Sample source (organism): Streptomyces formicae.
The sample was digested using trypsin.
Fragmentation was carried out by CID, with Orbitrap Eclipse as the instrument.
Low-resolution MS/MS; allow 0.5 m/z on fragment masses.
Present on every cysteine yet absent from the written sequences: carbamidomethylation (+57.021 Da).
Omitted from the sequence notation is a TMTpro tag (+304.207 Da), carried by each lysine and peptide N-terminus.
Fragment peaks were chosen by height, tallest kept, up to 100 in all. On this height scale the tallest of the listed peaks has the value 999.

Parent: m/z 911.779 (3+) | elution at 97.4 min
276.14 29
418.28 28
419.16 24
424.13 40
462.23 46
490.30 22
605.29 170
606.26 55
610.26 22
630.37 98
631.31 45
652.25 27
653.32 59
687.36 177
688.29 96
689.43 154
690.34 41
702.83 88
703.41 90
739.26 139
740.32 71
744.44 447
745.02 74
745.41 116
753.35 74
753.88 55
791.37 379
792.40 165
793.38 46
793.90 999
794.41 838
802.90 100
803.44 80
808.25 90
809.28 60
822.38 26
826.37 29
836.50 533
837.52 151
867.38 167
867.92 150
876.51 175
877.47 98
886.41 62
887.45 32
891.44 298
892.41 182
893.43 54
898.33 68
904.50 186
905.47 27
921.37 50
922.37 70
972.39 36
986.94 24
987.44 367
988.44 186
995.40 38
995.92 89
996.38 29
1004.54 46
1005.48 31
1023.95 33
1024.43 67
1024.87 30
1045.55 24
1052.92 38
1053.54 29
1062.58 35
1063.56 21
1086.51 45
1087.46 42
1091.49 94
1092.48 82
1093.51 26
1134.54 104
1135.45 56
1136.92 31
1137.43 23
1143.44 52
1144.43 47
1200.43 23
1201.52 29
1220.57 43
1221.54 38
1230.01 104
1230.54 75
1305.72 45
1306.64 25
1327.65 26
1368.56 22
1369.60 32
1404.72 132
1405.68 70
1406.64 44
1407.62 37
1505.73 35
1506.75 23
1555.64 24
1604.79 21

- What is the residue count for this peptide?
  22 amino acid residues.

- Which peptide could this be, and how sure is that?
    GQDGELPPNDWESIFGGPAWTR: near certain, 99%

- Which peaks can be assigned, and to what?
  y2+ = 276.14, y3+ = 462.23, y5+ = 630.37, y6+ = 687.36, y7+ = 744.44, y8+ = 891.44, y9+ = 1004.54, y10+ = 1091.49, y11+ = 1220.57, y15++ = 867.38, b2+ = 490.30, b3+ = 605.29, b5+ = 791.37, b6+ = 904.50, b10+ = 1327.65, b15++ = 995.92, b16++ = 1023.95, b20++ = 1230.01, b6-H2O+ = 886.41, a6+ = 876.51, b3+ iso1 = 606.26, y5+ iso1 = 631.31, y6+ iso1 = 688.29, b5+ iso1 = 792.40, y8+ iso1 = 892.41, b6+ iso1 = 905.47, y9+ iso1 = 1005.48, y10+ iso1 = 1092.48, y11+ iso1 = 1221.54